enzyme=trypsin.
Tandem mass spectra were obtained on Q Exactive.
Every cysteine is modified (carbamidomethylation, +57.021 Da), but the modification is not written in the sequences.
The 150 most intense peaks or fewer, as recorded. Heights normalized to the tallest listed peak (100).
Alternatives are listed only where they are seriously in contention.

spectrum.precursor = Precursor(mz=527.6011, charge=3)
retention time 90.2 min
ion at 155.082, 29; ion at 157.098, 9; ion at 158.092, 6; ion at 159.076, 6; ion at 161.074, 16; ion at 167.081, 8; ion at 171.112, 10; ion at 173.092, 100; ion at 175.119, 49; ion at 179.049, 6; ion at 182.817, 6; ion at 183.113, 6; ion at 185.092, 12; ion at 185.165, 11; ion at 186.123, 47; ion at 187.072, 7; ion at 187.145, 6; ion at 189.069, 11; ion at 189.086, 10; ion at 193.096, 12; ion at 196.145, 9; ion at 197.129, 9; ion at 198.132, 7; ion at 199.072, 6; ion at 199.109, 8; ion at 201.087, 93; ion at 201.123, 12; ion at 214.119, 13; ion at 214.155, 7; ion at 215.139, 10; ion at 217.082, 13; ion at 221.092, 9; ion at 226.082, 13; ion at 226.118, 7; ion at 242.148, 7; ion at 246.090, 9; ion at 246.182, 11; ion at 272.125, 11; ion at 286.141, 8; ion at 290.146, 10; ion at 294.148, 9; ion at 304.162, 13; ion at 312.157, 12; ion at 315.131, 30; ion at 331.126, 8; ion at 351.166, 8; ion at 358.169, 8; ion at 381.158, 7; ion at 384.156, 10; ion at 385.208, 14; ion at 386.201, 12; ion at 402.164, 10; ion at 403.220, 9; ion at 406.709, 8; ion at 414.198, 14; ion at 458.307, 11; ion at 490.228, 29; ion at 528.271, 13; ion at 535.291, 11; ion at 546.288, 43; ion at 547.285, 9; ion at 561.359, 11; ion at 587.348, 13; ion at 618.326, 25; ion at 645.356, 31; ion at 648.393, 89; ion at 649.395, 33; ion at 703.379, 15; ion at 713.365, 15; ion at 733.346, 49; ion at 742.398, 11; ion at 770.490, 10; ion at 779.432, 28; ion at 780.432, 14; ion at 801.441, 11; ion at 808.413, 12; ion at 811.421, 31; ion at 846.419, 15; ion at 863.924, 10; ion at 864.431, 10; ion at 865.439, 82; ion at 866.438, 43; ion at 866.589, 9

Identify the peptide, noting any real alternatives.
#1 AENVGETTMSTTLVK [98%]

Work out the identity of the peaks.
173.092: a2; 201.087: b2; 246.182: y2; 286.141: VGE internal; 315.131: b3; 386.201: a4; 403.220: STTL internal; 414.198: b4; 561.359: y5; 648.393: y6; 649.395: y6 iso1; 779.432: y7; 780.432: y7 iso1

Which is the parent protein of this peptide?
UDP-3-O-acyl-N-acetylglucosamine deacetylase (lpxC, P47205), residues 54 to 68.

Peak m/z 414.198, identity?
At m/z 414.198 the ion is b4, which denotes the first 4 residues (AENV), charge 1+.